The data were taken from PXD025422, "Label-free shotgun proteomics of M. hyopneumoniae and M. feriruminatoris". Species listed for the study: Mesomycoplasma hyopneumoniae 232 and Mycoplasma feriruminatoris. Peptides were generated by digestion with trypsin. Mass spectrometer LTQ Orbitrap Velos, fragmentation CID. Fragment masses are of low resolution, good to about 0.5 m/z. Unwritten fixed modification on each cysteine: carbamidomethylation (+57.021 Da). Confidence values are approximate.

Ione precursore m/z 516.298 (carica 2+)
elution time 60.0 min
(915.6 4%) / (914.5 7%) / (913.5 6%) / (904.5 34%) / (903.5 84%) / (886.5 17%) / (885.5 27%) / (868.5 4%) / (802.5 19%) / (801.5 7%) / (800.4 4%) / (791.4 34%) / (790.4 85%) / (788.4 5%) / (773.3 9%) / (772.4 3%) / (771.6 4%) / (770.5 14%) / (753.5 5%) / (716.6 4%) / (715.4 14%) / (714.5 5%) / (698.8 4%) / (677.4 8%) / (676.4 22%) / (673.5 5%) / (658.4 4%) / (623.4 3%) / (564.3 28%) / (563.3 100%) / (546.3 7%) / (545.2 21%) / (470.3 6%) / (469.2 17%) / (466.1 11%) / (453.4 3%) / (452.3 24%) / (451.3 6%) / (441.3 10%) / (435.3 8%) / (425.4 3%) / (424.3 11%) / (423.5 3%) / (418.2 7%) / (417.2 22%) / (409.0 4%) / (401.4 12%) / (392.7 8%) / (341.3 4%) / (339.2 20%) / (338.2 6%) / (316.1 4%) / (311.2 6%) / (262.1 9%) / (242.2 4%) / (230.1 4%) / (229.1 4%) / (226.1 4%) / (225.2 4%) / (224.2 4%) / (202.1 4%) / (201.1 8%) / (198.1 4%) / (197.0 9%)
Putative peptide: KLNLPGFDK
Confidence in the match: confident
Modifications: none | Molecular formula: C48H78N12O13 | Theoretical neutral mass: 1030.5811 Da | Explained intensity: 71% | Source protein: Dihydrolipoyl dehydrogenase (pdhD, Q600F1) | Protein positions: 301-309 | Taxon: Mesomycoplasma hyopneumoniae
Ions assigned:
b2-H2O+: 224.2
b2-NH3+: 225.2
b2+: 242.2
y2+: 262.1
b3-H2O+: 338.2
b3-NH3+: 339.2
a4+: 441.3
b4-H2O+: 451.3
b4-NH3+ or y8++: 452.3
y4+: 466.1
b4+: 469.2
b4+ M+1: 470.3
y5-H2O+: 545.2
y5+: 563.3
y5+ M+1: 564.3
b6+: 623.4
y6-H2O+: 658.4
y6+: 676.4
y6+ M+1: 677.4
b7-NH3+: 753.5
b7+: 770.5
b7+ M+1: 771.6
y7-NH3+: 773.3
y7+: 790.4
y7+ M+1: 791.4
b8-NH3+: 868.5
b8+: 885.5
y8+: 903.5
y8+ M+1: 904.5